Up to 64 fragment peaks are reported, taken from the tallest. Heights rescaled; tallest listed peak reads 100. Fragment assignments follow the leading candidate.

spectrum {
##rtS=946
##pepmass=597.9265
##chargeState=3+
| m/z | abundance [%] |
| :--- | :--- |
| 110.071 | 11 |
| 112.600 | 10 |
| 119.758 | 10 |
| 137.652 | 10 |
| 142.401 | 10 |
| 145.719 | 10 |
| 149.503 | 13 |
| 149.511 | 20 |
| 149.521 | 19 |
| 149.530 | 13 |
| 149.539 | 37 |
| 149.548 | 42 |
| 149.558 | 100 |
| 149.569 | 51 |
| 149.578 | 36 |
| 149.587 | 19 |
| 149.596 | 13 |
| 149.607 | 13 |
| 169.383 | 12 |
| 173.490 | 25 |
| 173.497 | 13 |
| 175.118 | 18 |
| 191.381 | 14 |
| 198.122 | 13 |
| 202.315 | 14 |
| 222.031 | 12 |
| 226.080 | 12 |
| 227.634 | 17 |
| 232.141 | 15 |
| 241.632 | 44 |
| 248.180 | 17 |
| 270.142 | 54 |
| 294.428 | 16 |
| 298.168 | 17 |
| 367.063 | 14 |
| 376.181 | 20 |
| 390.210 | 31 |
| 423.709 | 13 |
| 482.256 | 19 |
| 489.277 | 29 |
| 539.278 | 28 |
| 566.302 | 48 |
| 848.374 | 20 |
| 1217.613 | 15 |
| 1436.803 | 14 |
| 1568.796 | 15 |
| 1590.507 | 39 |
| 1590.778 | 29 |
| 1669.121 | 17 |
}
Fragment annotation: 175.118 (y1); 232.141 (y2); 390.210 (y4); 489.277 (y5); 848.374 (y8); 482.256 (b2); 241.632 (b2++); 539.278 (b3); 270.142 (b3++); 110.071 (imm. H)
ID: [TMT6plex]-DHGM[Oxidation]EEDEDVSAGR (0.99)
Formula: C67[13C]4H111N20[15N]O31S
Explained intensity: 24%
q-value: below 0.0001
Protein: Histidine rich calcium binding protein (HRC, A0A8D1DKP8)
Residues: 210-223
Protein's organism: Sus scrofa
Neutral mass: 1790.758 Da

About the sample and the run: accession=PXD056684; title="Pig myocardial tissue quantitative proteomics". Organism(s): Sus scrofa domesticus. Sample conditions: strain: Large White; material: myocardial tissue. Digestion: trypsin. MS/MS on Orbitrap Fusion, fragmentation by HCD.